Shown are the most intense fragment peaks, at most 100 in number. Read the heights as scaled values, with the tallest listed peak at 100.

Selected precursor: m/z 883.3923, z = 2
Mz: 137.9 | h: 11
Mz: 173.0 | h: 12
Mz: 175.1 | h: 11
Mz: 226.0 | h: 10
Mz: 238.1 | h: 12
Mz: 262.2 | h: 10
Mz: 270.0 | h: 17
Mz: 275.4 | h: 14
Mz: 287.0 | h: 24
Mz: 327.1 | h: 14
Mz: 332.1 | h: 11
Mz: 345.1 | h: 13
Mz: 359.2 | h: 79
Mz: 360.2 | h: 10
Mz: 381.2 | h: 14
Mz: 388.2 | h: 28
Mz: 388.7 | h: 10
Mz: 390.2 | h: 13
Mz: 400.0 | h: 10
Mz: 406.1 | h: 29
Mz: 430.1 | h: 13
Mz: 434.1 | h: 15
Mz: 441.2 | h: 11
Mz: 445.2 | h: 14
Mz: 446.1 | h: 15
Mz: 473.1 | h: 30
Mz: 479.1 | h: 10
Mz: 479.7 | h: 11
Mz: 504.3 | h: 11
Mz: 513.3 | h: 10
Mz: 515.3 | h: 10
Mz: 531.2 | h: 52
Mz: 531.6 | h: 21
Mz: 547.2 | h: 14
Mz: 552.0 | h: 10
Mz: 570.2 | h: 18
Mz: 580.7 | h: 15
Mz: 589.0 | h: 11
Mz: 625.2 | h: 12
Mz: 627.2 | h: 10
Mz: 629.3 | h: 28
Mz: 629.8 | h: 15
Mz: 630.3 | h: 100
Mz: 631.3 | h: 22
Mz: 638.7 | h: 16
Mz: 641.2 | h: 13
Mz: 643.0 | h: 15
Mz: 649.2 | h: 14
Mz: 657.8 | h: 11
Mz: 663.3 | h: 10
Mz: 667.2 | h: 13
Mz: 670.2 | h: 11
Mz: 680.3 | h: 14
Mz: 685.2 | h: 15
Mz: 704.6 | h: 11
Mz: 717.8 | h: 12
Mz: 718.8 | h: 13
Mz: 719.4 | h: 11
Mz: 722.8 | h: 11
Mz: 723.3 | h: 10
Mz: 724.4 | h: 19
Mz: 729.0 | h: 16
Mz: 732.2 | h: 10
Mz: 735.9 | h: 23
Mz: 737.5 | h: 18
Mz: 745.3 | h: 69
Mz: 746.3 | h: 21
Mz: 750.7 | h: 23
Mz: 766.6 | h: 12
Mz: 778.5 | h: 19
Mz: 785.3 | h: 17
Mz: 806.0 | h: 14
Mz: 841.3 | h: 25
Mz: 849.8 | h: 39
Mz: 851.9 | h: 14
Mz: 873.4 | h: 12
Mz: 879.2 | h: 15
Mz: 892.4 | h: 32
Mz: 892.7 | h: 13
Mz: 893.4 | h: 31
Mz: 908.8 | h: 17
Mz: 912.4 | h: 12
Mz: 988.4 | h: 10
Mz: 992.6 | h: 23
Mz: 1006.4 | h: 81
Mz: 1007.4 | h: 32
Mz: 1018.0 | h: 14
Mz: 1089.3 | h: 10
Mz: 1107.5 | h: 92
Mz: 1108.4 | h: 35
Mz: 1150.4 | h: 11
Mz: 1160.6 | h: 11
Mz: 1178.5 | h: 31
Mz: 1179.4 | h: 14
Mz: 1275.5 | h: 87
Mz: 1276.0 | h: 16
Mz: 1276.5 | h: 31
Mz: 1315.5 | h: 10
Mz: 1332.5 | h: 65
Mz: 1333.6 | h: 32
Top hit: GDGGFGPATNFDVGDSPR
ID confidence: 99%
Precursor error: -0.2 ppm
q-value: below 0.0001
Neutral mass: 1764.770 Da
Stretches of unproven order: G1-D2, G14-D15, S16-P17
Peak labels:
y1 175.1
y3 359.2
y5 531.2
y6 630.3
y7 745.3
y8 892.4
y9 1006.4
y10 1107.5
y11 1178.5
y12 1275.5
y13 1332.5
b2 173.0
b4 287.0
b5 434.1
y9-18 988.4
y13-17 1315.5
b6-18 473.1
b7-18 570.2
b8-18 641.2
a5 406.1
y3 isotope 360.2
y6 isotope 631.3
y7 isotope 746.3
y9 isotope 1007.4
y10 isotope 1108.4
y11 isotope 1179.4
y13 isotope 1333.6

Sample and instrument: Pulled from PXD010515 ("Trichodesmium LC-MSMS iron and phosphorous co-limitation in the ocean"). Organism of origin: Trichodesmium erythraeum IMS101. Conditions of this sample: strain: IMS101. Cleaved with trypsin. Recorded on Orbitrap Fusion. Fragment masses are of low resolution, good to about 0.5 m/z.